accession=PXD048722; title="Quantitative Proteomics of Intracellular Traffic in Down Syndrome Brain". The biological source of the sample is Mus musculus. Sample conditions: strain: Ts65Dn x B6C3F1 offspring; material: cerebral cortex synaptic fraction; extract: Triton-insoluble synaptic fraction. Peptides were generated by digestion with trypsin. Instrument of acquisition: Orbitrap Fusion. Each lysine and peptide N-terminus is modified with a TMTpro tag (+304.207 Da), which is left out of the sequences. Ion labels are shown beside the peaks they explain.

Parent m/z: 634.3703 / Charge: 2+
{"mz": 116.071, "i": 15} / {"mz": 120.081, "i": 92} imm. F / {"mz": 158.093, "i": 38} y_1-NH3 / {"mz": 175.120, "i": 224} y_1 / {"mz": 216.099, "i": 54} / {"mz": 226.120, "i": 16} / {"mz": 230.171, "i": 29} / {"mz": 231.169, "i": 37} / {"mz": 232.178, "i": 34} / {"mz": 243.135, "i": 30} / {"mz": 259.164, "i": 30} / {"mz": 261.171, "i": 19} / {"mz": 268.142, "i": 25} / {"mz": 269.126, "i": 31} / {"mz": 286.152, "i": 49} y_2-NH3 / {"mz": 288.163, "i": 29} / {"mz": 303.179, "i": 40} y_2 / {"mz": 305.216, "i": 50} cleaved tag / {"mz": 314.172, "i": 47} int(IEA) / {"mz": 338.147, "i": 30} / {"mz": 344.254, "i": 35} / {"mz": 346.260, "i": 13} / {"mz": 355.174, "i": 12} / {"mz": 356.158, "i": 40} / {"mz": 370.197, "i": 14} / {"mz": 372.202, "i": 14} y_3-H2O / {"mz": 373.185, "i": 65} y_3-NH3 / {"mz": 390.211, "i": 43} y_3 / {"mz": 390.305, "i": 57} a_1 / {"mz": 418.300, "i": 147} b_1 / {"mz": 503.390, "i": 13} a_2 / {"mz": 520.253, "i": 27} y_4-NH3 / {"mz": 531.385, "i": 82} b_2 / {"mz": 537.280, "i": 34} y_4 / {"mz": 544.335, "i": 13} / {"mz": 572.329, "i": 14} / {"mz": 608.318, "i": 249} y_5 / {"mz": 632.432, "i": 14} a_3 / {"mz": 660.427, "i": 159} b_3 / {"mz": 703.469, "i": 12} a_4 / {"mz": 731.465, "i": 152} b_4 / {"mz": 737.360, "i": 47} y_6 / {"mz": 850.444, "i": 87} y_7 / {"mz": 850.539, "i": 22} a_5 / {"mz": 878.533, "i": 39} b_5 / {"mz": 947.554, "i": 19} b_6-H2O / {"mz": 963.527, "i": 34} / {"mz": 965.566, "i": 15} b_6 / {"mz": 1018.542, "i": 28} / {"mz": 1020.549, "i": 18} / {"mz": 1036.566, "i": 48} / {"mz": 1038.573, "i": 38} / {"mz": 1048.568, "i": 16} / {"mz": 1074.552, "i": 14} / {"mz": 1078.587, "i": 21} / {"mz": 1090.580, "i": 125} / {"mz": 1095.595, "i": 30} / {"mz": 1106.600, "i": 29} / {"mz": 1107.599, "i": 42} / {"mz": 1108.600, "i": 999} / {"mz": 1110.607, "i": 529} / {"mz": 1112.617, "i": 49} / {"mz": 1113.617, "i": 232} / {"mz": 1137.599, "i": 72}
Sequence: LIEAFSQR
Estimated probability: 0.99
Modifications: only the fixed ones
Chemical formula: C51[13C]7H95N13[15N]2O16
Matched intensity: 39%
Bond coverage: 7 of 7
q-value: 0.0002
Stretches of unproven order: none